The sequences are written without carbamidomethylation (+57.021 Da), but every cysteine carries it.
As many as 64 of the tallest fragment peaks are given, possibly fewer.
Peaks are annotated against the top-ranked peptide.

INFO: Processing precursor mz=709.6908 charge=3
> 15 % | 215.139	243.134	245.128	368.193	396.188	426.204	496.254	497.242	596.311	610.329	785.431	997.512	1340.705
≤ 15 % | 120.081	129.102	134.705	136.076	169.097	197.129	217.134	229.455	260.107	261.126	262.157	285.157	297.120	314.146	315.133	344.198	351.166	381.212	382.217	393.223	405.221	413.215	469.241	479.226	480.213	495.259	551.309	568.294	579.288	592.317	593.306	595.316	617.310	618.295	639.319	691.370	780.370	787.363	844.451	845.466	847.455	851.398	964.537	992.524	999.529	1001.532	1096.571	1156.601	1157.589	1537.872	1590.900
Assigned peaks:
120.081	immonium F
129.102	y1-H2O
136.076	immonium Y
169.097	int(AP)
197.129	int(VP)
215.139	a2
217.134	int(PF-CO)
243.134	b2
245.128	int(PF)
260.107	int(AGM)
344.198	int(PFV)
381.212	y3
393.223	y7++
405.221	int(PHAV)
551.309	y5
785.431	y7
787.363	b8
997.512	y9
1096.571	y10
1340.705	y12
Candidate sequences:
#1 LEAGMVDAPFVPDPHAVYAK [90%]
Modified residues: none
Molecular formula: C98H147N23O28S
Monoisotopic mass: 2126.0507 Da
Precursor error: -0.0 ppm
Intensity explained: 51%
Bonds covered: 7 of 19
Order not fixed by the main ion series: L1-E2, A3-A8, P9-F10, P12-D13, P14-H15, A16-V17, Y18-K20

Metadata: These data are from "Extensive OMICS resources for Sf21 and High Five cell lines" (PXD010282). Species listed for the study: Spodoptera frugiperda and Trichoplusia ni. Sample conditions: strain: High Five; material: cells; extract: tryptic peptides, high pH reversed-phase prefractionated; method: MaxQuant Andromeda peak list, HCD FTMS. Peptides were produced with trypsin as the protease. Fragment peaks have been charge-reduced to 1+ wherever their charge could be determined.